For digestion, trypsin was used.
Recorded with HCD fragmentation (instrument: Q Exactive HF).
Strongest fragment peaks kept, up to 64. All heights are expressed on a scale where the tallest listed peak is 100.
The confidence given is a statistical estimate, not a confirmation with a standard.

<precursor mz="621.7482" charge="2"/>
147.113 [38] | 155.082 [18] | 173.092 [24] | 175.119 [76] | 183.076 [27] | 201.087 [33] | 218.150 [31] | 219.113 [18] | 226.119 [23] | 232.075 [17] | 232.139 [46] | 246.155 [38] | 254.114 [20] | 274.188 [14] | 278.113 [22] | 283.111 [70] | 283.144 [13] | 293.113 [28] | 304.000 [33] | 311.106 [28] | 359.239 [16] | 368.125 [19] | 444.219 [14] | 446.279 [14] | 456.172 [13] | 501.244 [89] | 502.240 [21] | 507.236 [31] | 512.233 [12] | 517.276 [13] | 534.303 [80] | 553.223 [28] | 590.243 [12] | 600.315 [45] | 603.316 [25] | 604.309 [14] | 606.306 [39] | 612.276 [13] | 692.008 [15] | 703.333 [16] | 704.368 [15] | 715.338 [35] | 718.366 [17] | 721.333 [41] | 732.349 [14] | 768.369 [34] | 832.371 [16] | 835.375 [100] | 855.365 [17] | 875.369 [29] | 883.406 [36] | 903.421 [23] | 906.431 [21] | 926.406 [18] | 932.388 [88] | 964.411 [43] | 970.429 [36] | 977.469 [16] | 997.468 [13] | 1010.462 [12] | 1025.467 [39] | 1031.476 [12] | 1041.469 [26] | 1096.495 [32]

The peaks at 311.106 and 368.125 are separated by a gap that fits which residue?
The gap amounts to 57.019; the matching residue is glycine (G) at residue mass 57.021.

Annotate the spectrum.
501.244 → y5
932.388 → y9
175.119 → y1
283.111 → a2
232.139 → y2
600.315 → y6
715.338 → y7
875.369 → y8
311.106 → b2
368.125 → b3
444.219 → y4

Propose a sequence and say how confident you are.
1. M[Oxidation]YGC[Carbamidomethyl]DVGPDGR 99%
Probably mixed in: GGYENDC[Carbamidomethyl]SIAR, charge 2, m/z 621.26; its peaks: y2 246.155, b3 278.113, y3 359.239, y5 606.306, y6 721.333, y7 835.375, y8 964.411